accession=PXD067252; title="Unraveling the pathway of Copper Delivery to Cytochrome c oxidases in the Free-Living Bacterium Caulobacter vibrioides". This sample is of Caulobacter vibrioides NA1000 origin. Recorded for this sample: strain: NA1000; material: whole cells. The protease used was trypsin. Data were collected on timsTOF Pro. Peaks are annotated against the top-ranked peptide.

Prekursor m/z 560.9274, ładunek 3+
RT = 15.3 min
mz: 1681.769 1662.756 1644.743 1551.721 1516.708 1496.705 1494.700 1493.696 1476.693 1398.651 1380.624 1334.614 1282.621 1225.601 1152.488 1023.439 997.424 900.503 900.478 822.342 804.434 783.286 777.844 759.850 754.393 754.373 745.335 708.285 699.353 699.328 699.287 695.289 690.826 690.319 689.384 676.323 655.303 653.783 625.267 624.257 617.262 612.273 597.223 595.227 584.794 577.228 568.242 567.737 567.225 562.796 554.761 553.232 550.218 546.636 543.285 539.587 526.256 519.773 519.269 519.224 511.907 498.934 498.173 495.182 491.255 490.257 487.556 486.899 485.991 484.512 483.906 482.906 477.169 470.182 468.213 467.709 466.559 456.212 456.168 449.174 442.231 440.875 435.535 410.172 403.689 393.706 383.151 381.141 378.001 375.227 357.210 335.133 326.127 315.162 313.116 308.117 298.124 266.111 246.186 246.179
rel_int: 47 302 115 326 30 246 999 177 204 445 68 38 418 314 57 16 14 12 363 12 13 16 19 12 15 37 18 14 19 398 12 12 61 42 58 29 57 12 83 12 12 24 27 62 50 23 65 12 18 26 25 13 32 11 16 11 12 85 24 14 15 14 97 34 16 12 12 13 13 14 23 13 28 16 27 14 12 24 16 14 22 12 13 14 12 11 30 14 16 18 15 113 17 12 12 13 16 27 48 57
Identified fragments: {"y2 +VK": 246.179, "y3 +E": 375.227, "y6 +KAD": 689.384, "y8 +PN": 900.478, "y9 2+ +H": 519.269, "y10 2+ +M": 584.794, "y11 +G": 1225.601, "y12 +G": 1282.621, "y13 2+ +N(deam)": 699.328, "y14 +P": 1494.700, "y15 +G": 1551.721, "b5": 456.168, "b13 2+": 653.783, "y3-H2O": 357.210, "y7-NH3 2+": 393.706, "y8-NH3 2+": 442.231, "y13-NH3": 1380.624, "y13-H2O 2+": 690.319, "y14-H2O": 1476.693, "b3-H2O": 266.111, "b4-H2O": 381.141, "b6-H2O": 495.182, "internal-GMH": 326.127, "internal-GGMH": 383.151, "internal-PN(deam)GGMH": 595.227, "internal-PNKADE": 655.303, "y13-H2O 2+ isotope": 690.826}
Candidates, best first:
1. EGPN(deam)GGMHPNKADEVK: very high
Elemental formula: C69H109N21O26S; Calculated monoisotopic mass: 1679.7573 Da; Cleavages seen: 11 of 15; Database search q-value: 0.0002; Protein: Peptidyl-prolyl cis-trans isomerase (CCNA_03751, A0A0H3CFU0); Position in protein: 65-80; Taxon: Caulobacter vibrioides; Observed mass: 1679.760 Da; Residues whose order the peaks leave open: P9-N10, K11-D13, V15-K16